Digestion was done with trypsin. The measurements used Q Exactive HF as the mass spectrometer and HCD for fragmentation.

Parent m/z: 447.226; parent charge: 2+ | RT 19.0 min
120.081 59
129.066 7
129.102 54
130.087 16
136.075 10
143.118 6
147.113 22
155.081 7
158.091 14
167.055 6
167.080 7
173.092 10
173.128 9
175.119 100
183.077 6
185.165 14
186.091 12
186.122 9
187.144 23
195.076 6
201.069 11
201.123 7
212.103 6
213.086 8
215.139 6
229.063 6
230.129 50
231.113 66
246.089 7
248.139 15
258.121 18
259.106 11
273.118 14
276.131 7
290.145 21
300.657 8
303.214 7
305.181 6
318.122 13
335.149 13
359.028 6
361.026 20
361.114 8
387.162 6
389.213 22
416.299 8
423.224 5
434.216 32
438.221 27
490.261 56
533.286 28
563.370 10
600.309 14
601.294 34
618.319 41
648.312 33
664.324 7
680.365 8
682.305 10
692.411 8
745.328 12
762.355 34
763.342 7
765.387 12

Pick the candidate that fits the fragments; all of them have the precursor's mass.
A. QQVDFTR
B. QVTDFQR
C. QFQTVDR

Candidate C: QFQTVDR. Per candidate, the matched b and y ions number 2 for A, 2 for B and 7 for C.

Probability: 99%
Fragment assignments: 120.081: imm(F); 158.091: y1-NH3; 173.128: internal TV-CO; 175.119: y1; 201.123: internal TV; 248.139: a2; 258.121: b2-H2O; 259.106: b2-NH3; 273.118: y2-NH3; 276.131: b2; 290.145: y2; 300.657: y5-H2O²⁺; 387.162: b3-NH3; 389.213: y3; 438.221: p-H2O²⁺; 490.261: y4; 600.309: y5-H2O; 601.294: y5-NH3; 618.319: y5; 765.387: y6
Apparently also in the isolation window: MNDVVC(cam)R, 2+, precursor 447.20. Ions: 246.089: b2; 335.149: y2; 361.114: b3; 434.216: y3; 533.286: y4; 648.312: y5; 762.355: y6